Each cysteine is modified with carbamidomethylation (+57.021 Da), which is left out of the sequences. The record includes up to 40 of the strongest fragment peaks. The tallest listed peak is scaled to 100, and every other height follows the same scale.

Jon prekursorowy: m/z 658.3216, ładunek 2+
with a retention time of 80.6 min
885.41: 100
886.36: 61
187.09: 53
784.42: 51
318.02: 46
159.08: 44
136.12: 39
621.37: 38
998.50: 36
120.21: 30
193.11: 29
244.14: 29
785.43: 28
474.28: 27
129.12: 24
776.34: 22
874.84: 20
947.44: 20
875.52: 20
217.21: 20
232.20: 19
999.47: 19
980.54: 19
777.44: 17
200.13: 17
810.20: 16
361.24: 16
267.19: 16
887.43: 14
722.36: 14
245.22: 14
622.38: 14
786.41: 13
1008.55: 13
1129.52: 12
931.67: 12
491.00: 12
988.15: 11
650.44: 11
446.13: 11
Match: GEMLTYFLEGR
Chance of being right: 99%
Mods: none
Chemical formula: C59H90N14O18S
Calculated mass: 1314.6278 Da
Error: +0.6 ppm
Intensity explained: 63%
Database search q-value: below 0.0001
Source protein: Adenylate cyclase type 1 (Adcy1, O88444)
Protein positions: 1046-1056
Protein's organism: Mus musculus
Precursor neutral mass: 1314.629 Da
Peak labels:
885.41 y(7)
886.36 y(7) isotope
187.09 b(2)
784.42 y(6)
318.02 b(3)
159.08 a(2)
136.12 Y immonium
621.37 y(5)
998.50 y(8)
120.21 F immonium
785.43 y(6) isotope
474.28 y(4)
232.20 y(2)
999.47 y(8) isotope
980.54 y(8)-H2O
361.24 y(3)
622.38 y(5) isotope
1129.52 y(9)

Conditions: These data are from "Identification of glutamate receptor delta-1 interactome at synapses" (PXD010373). The sample was prepared from Mus musculus. Conditions of this sample: strain: Swiss; material: brain synaptic membrane fraction; time: postnatal day 15; extract: immunoprecipitation, on-bead tryptic digest. Digestion was done with trypsin. The mass spectrometer used was Orbitrap Fusion Lumos, with HCD as the fragmentation method. Fragment tolerance: 0.5 m/z.